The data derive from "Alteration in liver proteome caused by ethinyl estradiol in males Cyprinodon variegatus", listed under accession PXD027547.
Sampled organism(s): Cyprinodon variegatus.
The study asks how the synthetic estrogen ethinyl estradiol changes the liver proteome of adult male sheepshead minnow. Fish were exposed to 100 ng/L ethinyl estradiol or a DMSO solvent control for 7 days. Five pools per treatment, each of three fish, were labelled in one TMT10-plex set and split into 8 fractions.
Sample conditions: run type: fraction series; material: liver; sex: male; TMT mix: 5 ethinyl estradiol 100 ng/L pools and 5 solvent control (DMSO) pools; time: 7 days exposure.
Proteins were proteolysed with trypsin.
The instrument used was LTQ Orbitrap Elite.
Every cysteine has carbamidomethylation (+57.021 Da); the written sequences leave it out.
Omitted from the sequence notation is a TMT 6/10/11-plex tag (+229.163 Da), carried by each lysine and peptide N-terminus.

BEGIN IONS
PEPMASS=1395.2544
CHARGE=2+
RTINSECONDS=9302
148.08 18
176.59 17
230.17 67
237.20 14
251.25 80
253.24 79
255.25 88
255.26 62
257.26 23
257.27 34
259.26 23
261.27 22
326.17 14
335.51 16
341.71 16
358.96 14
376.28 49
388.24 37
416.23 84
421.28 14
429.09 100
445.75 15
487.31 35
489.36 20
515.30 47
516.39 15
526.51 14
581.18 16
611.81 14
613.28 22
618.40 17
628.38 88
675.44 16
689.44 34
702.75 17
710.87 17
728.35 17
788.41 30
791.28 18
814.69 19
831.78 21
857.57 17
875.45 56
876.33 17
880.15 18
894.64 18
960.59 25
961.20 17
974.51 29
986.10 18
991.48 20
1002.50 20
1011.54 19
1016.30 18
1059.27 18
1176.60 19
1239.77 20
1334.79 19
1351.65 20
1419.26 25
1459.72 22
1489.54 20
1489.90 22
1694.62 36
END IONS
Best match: GEVICSVTTAQPLDEASLAELK
Estimated confidence: 0.99
Other possibilities: none
PTMs: only the fixed ones
Calculated mass: 2788.4934 Da
Error: +0.3 ppm
Matched intensity: 36%
Backbone bonds with an ion: 12 of 21
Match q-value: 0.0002
Source protein: ATP synthase peripheral stalk subunit OSCP, mitochondrial (A0A3Q2D994)
Protein positions: 134-155
Neutral mass: 2788.494 Da
Peak assignments:
376.28  y1
489.36  y2
618.40  y3
689.44  y4
960.59  y7
416.23  b2
515.30  b3
628.38  b4
788.41  b5
875.45  b6
974.51  b7
1176.60  b9
388.24  a2
487.31  a3
326.17  int PLD
613.28  int PLDEAS
230.17  whole tag